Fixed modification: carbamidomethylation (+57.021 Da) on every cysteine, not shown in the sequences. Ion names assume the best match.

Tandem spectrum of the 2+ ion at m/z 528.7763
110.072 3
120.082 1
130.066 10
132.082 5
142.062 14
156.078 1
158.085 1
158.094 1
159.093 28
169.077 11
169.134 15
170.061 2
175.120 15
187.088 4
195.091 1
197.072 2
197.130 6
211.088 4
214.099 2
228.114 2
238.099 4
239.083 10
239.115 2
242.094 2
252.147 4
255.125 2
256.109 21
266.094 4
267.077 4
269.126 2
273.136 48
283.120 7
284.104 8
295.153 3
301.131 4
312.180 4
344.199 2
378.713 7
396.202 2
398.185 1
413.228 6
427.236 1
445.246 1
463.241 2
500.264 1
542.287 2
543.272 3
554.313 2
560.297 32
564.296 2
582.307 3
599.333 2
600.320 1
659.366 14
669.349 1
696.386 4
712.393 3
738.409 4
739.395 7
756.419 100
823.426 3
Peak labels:
110.072 → imm H
120.082 → imm F
158.094 → y1-NH3
159.093 → imm W
169.134 → internal PV-CO
175.120 → y1
197.130 → internal PV
239.115 → internal TH
273.136 → a2
283.120 → b2-H2O
284.104 → b2-NH3
295.153 → y2-NH3
301.131 → b2
312.180 → y2
344.199 → internal PVF
378.713 → y6++
396.202 → y3-NH3
398.185 → b3
413.228 → y3
445.246 → internal PVFT
463.241 → y7-NH3++
542.287 → y4-H2O
543.272 → y4-NH3
560.297 → y4
582.307 → internal PVFTH
659.366 → y5
738.409 → y6-H2O
739.395 → y6-NH3
756.419 → y6
Best candidate: NWPVFTHR
Confidence: confident, 99%
Modified residues: none | Formula: C50H69N15O11 | Calculated mass: 1055.5301 Da | Precursor error: +7.5 ppm | Backbone bonds with an ion: 6 of 7 | From protein: Cadherin-5 (CDH5, P33151) | Location: 147-154 | Order not shown by the fragments: N1-W2

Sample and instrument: The sample under study is from Homo sapiens. The peptide ions were fragmented by HCD.